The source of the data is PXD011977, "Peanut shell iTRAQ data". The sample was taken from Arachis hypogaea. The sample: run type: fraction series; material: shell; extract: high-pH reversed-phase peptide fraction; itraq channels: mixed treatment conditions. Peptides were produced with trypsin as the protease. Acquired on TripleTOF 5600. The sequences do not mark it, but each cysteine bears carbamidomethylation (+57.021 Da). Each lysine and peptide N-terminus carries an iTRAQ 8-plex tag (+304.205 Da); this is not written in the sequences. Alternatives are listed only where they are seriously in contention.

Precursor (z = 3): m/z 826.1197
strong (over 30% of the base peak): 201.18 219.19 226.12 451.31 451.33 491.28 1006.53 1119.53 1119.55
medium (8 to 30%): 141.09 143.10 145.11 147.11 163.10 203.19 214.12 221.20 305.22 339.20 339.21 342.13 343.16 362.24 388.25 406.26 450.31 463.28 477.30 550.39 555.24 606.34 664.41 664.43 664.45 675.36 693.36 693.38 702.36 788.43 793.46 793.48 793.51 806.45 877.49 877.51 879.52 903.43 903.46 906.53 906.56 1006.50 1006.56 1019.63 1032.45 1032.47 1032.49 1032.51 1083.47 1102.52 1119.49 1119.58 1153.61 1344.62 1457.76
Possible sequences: {"GEPNSNESPQLLLENVK": "secure"}
Monoisotopic mass: 2475.3430 Da | Explained intensity: 32% | Backbone bonds with an ion: 13 of 16 | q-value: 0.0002 | Protein's organism: Arachis hypogaea | Residues whose order the peaks leave open: P3-N4, S5-N6, P9-Q10
Peak annotations: y1 +K at 451.31, y2 +V at 550.39, y3 +N at 664.43, y4 +E at 793.46, y5 +L at 906.56, y6 +L at 1019.63, b1 +G at 362.24, b2 +E at 491.28, b4 +PN at 702.36, b6 +SN at 903.46, b7 +E at 1032.49, b8 +S at 1119.53, b10 +PQ at 1344.62, b8-NH3 at 1102.52, a2 at 463.28, ENV internal at 343.16